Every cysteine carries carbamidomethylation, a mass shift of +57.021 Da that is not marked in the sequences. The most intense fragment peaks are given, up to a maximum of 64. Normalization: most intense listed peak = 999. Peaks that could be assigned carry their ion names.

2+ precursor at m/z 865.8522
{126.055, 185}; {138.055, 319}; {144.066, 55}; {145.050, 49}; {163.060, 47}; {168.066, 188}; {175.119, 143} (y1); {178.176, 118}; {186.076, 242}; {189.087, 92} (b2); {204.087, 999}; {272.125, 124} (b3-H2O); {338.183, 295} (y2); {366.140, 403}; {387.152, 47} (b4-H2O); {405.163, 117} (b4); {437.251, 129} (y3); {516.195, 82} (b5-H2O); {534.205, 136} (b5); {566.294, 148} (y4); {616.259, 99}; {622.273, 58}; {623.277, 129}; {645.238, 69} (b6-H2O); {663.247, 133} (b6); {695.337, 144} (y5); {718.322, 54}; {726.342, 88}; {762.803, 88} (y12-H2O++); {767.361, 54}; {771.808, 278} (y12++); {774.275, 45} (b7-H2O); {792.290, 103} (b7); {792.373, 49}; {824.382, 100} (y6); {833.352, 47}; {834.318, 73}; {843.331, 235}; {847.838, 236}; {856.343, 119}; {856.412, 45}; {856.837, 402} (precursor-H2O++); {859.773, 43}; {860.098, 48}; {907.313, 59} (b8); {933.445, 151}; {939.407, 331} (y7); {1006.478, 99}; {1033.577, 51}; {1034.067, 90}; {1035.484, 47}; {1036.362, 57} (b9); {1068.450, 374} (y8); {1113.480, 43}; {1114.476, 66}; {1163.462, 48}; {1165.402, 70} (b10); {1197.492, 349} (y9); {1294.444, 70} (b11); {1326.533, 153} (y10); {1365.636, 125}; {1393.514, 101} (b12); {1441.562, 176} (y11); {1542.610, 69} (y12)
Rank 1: STTDEEEDEEEVYR - confident
Modified residues: none
Monoisotopic mass: 1729.6802 Da
Error: +5.5 ppm
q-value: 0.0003
Protein: E3 ubiquitin-protein ligase UBR4 (Ubr4, A2AN08)
Residues: 4458-4471
Peptide ends: one end was not made by the enzyme
Order not shown by the fragments: S1-T2

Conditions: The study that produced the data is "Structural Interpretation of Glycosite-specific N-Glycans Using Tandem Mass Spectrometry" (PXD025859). Recorded for this sample: organism: Mus musculus; material: brain; treatment: sialidase. The digest was prepared with trypsin. Fragmentation was carried out by HCD, with Orbitrap Fusion Lumos as the instrument.